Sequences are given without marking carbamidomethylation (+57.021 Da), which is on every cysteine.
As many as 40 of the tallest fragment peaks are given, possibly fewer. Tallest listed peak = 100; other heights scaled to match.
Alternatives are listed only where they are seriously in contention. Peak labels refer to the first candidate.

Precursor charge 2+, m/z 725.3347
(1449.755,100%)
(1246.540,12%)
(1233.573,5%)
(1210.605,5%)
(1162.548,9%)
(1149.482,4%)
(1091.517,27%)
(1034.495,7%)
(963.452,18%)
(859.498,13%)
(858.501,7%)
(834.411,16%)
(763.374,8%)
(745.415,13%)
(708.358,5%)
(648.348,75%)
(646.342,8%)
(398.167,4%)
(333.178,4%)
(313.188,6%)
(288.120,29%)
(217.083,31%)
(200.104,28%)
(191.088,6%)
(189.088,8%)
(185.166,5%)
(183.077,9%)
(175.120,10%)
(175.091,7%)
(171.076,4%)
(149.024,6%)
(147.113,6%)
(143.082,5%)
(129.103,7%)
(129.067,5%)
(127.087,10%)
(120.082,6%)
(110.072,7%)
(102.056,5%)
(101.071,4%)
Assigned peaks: [(175.120, "y1"), (648.348, "y6"), (763.374, "y7"), (834.411, "y8"), (963.452, "y9"), (1034.495, "y10"), (1091.517, "y11"), (1162.548, "y12"), (1233.573, "y13"), (217.083, "b2"), (288.120, "b3"), (398.167, "b5-18"), (189.088, "a2"), (101.071, "internal AG-28"), (129.067, "internal AG"), (143.082, "internal AA"), (200.104, "internal AAG"), (102.056, "imm(E)"), (120.082, "imm(F)")]
Candidates, best first:
1. SEAAGAEADPFGTAR, 0.99
Elemental formula: C60H92N18O24
Monoisotopic mass: 1448.6532 Da
Precursor mass error: +1.1 ppm
From protein: Molecular chaperone Hsp90 (SRIMR7_16025, A0ABY3Z5E6)
Protein positions: 2-16
Taxon: Streptomyces rimosus
Measured neutral mass: 1448.655 Da
Residues the ladder does not order: S1-E2, P10-A14

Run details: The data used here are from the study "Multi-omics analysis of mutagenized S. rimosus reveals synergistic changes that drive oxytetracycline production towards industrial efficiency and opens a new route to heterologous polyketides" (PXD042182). Derived from Streptomyces rimosus subsp. rimosus. Recorded for this sample: material: cells. Enzyme: trypsin. Spectra from Q Exactive HF. Fragment m/z values are singly charged equivalents where a charge could be assigned, and as recorded otherwise.